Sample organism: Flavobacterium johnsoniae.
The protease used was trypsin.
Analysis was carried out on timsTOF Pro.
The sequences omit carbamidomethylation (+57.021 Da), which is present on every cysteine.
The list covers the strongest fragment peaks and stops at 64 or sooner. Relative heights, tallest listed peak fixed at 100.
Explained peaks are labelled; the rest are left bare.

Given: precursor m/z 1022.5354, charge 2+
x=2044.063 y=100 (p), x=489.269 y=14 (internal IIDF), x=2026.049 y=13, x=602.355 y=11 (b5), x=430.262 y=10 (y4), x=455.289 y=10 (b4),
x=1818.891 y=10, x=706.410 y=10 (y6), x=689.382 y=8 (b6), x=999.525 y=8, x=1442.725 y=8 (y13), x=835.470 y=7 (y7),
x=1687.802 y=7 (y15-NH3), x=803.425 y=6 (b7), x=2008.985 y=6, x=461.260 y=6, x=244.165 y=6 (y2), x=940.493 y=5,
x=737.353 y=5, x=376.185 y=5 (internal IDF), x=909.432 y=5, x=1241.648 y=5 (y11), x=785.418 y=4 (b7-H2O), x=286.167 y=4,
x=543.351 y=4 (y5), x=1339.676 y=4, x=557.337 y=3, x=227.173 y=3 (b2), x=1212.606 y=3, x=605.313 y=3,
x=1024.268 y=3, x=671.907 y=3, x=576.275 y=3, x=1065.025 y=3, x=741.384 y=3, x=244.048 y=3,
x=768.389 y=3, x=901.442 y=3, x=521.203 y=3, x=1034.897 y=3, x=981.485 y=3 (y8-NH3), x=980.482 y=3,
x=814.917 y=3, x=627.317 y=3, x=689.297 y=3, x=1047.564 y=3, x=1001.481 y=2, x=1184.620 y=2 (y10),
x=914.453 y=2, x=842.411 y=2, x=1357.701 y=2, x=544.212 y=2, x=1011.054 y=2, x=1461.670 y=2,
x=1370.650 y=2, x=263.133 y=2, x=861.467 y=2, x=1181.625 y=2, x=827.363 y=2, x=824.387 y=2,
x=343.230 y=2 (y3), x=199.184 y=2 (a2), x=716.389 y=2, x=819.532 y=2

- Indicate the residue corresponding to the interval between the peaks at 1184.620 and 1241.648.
  It works out to 57.028, which fits glycine (G) (residue mass 57.021).

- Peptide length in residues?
  It has 18 residues.

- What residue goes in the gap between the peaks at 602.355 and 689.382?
  Gap of 87.027 observed, consistent with residue mass 87.032 for serine (S).

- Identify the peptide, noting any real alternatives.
  LIIDFSNGSVYEYISVPK, probability 0.99

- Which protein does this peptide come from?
  DnaJ domain-containing protein (SAMN05444388_10799, A0A1M6YBL3), residues 96 to 113 (not unique: other genes encoding it, 1).

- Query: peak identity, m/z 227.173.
  That peak, m/z 227.173, is b2: the first 2 residues (LI), charge 1+.